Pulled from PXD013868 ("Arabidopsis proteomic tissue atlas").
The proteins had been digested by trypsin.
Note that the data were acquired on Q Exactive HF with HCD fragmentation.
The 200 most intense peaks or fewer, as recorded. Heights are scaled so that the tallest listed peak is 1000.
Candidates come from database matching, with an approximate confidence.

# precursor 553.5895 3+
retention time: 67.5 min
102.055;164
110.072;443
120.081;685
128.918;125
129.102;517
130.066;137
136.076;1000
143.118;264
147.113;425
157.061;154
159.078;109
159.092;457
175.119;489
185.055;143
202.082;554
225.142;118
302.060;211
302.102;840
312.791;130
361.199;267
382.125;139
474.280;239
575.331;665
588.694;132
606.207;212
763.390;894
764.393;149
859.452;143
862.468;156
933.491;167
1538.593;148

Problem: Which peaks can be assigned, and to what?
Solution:
175.12: y1 +R
361.20: y2 +W
474.28: y3 +I
575.33: y4 +T
763.39: y6 +GM
862.47: y7 +V
933.49: y8 +A
202.08: b2 +SN
185.06: b2-NH3
102.06: immonium E
110.07: immonium H
159.09: immonium W
764.39: y6 iso1

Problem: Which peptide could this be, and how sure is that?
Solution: SNEEEHAVGMTIWR
Certainty: 0.99
Also possible: none

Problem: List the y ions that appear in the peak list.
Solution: y1, y2, y3, y4, y6, y7 and y8.